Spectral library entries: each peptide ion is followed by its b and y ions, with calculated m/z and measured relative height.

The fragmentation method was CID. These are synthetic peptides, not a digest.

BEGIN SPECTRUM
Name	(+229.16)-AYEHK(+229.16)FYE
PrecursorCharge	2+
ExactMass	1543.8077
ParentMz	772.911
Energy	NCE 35
Mass Relative Annotation
301.21 21 b1
311.12 3 y2
458.19 2 y3
464.27 18 b2
476.76 4 y5^2
541.28 3 y6^2
544.32 100 b5^2
593.31 58 b3
617.85 30 b6^2
622.81 12 y7^2
730.37 33 b4
815.45 20 y4
952.51 33 y5
1081.55 10 y6
1244.61 9 y7
END SPECTRUM

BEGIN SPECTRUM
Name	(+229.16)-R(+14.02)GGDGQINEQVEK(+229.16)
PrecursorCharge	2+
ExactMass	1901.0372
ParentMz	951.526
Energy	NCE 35
Mass Relative Annotation
376.28 10 y1
400.29 3 b1
505.32 9 y2
514.33 2 b3
585.81 1 b9^2
604.39 4 y3
629.36 95 b4
649.84 4 b10^2
686.38 2 b5
699.37 2 b11^2
732.45 9 y4
763.89 6 b12^2
814.44 2 b6
861.49 4 y5
927.52 23 b7
975.53 6 y6
1041.56 4 b8
1088.61 2 y7
1170.61 11 b9
1216.67 1 y8
1273.69 100 y9
1298.67 3 b10
1397.73 6 b11
1502.76 5 y12
1526.78 12 b12
END SPECTRUM

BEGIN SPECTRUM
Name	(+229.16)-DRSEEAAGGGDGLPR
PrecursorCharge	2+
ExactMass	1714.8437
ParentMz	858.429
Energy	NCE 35
Mass Relative Annotation
272.17 4 y2
345.20 6 b1
385.26 1 y3
442.28 100 y4
501.30 5 b2
551.77 2 b9^2
557.30 1 y5
588.33 3 b3
614.33 2 y6
637.79 8 b11^2
666.30 11 b12^2
671.35 3 y7
686.33 65 y14^2
717.37 11 b4
722.85 7 b13^2
728.37 5 y8
771.37 5 b14^2
799.41 4 y9
846.42 7 b5
870.44 16 y10
917.45 2 b6
988.49 3 b7
999.49 13 y11
1045.51 2 b8
1102.53 2 b9
1128.53 3 y12
1159.55 2 b10
1215.56 10 y13
1274.58 92 b11
1331.60 2 b12
1371.66 1 y14
1444.69 8 b13
1541.74 3 b14
END SPECTRUM

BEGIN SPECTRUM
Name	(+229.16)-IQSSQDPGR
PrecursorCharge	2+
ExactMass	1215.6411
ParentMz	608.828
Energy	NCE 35
Mass Relative Annotation
175.12 4 y1
232.14 8 y2
329.19 67 y3
330.16 8 y6^2
471.31 2 b2
558.34 4 b3
888.46 100 b6
985.52 12 b7
1042.54 2 b8
END SPECTRUM

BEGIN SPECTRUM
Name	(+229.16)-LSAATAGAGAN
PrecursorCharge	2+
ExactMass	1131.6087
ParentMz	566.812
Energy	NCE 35
Mass Relative Annotation
204.10 1 y2
261.12 4 y3
332.16 1 y4
389.18 6 y5
430.29 1 b2
460.22 4 y6
501.32 100 b3
572.36 6 b4
673.41 6 b5
744.45 11 b6
801.47 3 b7
872.50 13 b8
929.53 5 b9
1000.56 4 b10
END SPECTRUM

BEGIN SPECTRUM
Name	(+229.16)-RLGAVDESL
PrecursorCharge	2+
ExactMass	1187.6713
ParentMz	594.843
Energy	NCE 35
Mass Relative Annotation
219.13 1 y2
314.21 2 b4^2
363.74 3 b5^2
386.27 2 b1
421.26 100 b6^2
485.78 22 b7^2
529.30 13 b8^2
556.38 1 b3
562.27 2 y5
627.41 1 b4
726.48 2 b5
841.51 3 b6
970.55 2 b7
END SPECTRUM

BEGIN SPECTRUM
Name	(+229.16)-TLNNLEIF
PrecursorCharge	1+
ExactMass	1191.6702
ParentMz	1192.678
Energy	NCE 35
Mass Relative Annotation
444.30 3 b2
558.34 6 b3
672.39 18 b4
785.47 24 b5
914.51 100 b6
1027.60 73 b7
END SPECTRUM

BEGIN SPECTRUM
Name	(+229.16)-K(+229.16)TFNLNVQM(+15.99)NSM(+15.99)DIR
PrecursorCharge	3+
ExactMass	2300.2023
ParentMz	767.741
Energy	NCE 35
Mass Relative Annotation
288.20 46 y2
475.30 15 b4^2
531.84 15 b5^2
588.86 46 b6^2
638.39 46 b7^2
702.42 31 b8^2
751.34 8 y6
898.38 8 y7
1007.51 100 b13^2
1026.43 8 y8
1064.05 8 b14^2
1176.71 8 b6
END SPECTRUM

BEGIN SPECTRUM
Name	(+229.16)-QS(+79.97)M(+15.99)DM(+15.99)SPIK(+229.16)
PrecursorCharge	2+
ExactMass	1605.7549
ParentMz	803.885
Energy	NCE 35
Mass Relative Annotation
337.23 1 y4^2
358.23 27 b1
376.28 86 y1
410.74 3 y5^2
468.26 1 y6^2
489.36 10 y2
525.23 15 b2
586.41 90 y3
625.27 18 y8^2
672.26 9 b3
673.44 40 y4
787.29 97 b4
820.48 100 y5
934.32 16 b5
935.51 24 y6
1021.36 9 b6
1082.54 34 y7
1118.41 2 b7
1231.49 36 b8
1249.54 12 y8
END SPECTRUM

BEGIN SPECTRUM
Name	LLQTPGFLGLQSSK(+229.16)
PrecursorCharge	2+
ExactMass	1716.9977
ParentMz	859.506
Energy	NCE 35
Mass Relative Annotation
355.23 6 b3
376.28 22 y1
456.28 13 b4
463.31 10 y2
550.34 24 y3
553.33 1 b5
583.34 3 y9^2
610.36 3 b6
631.87 75 y10^2
678.40 25 y4
682.39 37 y11^2
746.42 29 y12^2
757.42 12 b7
791.48 15 y5
802.96 7 y13^2
848.50 37 y6
870.51 7 b8
927.53 4 b9
961.59 35 y7
1040.61 9 b10
1108.66 6 y8
1165.68 10 y9
1168.67 7 b11
1255.70 3 b12
1262.73 100 y10
1342.74 9 b13
1363.78 16 y11
END SPECTRUM

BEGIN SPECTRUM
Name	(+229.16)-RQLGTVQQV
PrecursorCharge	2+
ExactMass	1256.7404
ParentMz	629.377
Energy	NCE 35
Mass Relative Annotation
246.14 4 y2
342.72 1 b4^2
374.20 3 y3
386.27 7 b1
393.25 6 b5^2
442.78 10 b6^2
473.27 1 y4
506.81 75 b7^2
514.33 10 b2
570.84 100 b8^2
574.32 3 y5
684.44 4 b4
744.43 2 y7
785.48 7 b5
872.48 2 y8
884.55 26 b6
1012.61 31 b7
1140.67 1 b8
END SPECTRUM